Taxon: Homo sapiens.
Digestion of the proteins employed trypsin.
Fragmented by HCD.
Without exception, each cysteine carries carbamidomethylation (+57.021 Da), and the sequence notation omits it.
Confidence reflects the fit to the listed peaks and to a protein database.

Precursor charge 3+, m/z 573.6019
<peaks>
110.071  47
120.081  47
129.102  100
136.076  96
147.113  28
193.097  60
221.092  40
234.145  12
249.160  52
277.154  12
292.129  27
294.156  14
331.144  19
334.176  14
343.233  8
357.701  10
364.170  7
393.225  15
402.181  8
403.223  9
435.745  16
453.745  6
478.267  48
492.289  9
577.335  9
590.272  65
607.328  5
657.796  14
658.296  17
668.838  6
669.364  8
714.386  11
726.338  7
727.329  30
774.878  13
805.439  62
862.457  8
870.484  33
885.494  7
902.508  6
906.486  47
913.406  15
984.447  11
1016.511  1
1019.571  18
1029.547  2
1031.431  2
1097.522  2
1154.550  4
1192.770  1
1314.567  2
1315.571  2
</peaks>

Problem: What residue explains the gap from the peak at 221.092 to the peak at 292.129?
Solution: Peak-to-peak difference 71.037; matches alanine (A), residue mass 71.037.

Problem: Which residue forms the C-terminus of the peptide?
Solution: Arginine, R.

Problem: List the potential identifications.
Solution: GYAICGLAWHPTCGR
Conf.: confident

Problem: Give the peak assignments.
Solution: y5 (590.272), y6 (727.329), y6²⁺ (364.170), y7 (913.406), y8 (984.447), y9 (1097.522), y10 (1154.550), y11²⁺ (657.796), b2 (221.092), b3 (292.129), a2 (193.097), internal ICG (331.144), internal AICG (402.181), immonium H (110.071), immonium Y (136.076), y11²⁺ iso1 (658.296)

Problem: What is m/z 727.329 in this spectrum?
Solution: The signal at m/z 727.329 is annotated y6: the last 6 residues (HPTCGR), charge 1+.

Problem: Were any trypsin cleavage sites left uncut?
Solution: None.

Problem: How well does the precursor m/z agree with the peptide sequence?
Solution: Calc. m/z 573.6012, error +1.3 ppm.

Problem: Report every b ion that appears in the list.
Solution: b2 and b3.